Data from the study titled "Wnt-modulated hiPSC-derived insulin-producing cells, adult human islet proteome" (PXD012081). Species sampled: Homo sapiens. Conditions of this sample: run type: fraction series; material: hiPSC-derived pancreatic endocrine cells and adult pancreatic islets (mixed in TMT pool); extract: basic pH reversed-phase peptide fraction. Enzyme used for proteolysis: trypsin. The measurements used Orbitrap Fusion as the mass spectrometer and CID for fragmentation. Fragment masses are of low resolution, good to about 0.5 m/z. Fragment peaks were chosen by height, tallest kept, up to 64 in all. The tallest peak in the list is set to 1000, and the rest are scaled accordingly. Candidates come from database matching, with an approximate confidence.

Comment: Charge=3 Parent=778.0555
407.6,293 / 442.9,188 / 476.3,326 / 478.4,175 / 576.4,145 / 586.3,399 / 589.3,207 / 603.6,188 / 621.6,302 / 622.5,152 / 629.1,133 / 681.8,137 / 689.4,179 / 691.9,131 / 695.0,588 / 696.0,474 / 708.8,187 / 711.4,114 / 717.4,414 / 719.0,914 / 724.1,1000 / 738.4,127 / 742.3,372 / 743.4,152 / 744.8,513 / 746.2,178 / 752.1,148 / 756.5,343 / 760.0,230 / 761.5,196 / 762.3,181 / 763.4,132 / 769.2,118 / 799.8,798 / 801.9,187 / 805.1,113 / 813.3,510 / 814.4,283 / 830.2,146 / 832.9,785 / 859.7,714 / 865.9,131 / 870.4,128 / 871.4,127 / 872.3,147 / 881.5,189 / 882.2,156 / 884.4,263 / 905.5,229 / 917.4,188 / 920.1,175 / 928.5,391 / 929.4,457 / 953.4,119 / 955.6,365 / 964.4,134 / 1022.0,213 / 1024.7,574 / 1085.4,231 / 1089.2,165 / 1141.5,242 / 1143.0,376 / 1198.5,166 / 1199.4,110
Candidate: [TMT6plex]-DGNLIAAAC[Carbamidomethyl]QN[Deamidated]GSIQIWDR 40% / none of these 60%
Fragment ions:
y(3)	476.3
y(4)	589.3
y(5)	717.4
y(6)	830.2
y(7)	917.4
y(11) 2+	689.4
b(5)	742.3
b(6)	813.3
b(7)	884.4
b(8)	955.6
b(13) 2+	752.1
b(15) 2+	872.3
b(16) 2+	929.4
b(17) 2+	1022.0
b(16)-H2O 2+	920.1
b(5) iso1	743.4
b(6) iso1	814.4